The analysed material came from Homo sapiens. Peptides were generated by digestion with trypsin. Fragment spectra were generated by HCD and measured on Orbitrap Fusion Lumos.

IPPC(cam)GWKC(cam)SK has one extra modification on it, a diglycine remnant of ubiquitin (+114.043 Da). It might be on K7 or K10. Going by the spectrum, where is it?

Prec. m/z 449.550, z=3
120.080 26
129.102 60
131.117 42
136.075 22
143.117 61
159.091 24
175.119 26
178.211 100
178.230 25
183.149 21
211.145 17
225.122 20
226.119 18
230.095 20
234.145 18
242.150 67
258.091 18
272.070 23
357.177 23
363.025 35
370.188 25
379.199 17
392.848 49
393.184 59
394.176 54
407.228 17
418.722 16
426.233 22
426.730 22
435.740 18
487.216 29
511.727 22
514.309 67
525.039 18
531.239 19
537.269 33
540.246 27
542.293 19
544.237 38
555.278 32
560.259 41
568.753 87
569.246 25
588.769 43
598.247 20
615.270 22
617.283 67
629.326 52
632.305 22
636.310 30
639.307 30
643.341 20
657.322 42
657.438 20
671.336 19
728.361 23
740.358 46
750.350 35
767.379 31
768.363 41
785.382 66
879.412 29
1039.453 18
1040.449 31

IPPC(cam)GWK(gg)C(cam)SK, modified at K7. For y2+ at 234.145 and y3+ at 394.176, K7 gives a match and placement on K10 gives none.

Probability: 0.99
What each peak is:
y1-H2O+: 129.102
imm(W): 159.091
a2+: 183.149
b2+: 211.145
y2+: 234.145
y3+: 394.176
y8++: 568.753
y9++: 617.283
y4+: 636.310
y6+: 879.412
y7+: 1039.453